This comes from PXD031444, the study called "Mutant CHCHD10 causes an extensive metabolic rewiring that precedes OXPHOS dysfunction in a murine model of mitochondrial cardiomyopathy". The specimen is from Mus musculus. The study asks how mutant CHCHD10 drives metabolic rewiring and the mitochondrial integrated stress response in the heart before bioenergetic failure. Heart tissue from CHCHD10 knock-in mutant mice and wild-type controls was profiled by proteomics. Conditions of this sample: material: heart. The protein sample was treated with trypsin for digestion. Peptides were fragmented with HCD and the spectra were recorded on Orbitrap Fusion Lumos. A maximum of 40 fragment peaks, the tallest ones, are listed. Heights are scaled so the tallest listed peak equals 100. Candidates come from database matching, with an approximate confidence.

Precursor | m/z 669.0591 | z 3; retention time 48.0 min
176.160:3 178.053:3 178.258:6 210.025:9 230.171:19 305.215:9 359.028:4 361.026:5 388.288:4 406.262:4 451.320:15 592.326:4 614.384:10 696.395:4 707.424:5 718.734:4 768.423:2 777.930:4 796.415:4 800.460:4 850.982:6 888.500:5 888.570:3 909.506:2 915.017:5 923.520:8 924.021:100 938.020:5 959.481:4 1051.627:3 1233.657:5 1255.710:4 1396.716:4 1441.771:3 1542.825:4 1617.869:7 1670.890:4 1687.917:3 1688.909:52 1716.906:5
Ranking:
#1 [TMTpro]-TGEGFYK[TMTpro]YK[TMTpro]	0.99
Mods: a TMTpro tag on the N-terminus, a TMTpro tag on K7 and a TMTpro tag on K9 | Chemical formula: C76[13C]21H148N14[15N]6O24 | Matched intensity: 20% | Backbone bonds with an ion: 6 of 8 | Source protein: Hydroxyacyl-coenzyme A dehydrogenase, mitochondrial (Hadh, Q61425) | Protein positions: 306-314 | Measured neutral mass: 2004.155 Da
Assignments:
ion	m/z
y1 +K[TMTpro]	451.320
y2 +Y	614.384
y6(2+)	707.424
y8(2+) +GE	800.460
b1 +[TMTpro]-T	406.262
b3 +GE	592.326
b5 +GF	796.415
b6 +Y	959.481
b7(2+) +K[TMTpro]	696.395
b8(2+) +Y	777.930
a5	768.423
cleaved tag	305.215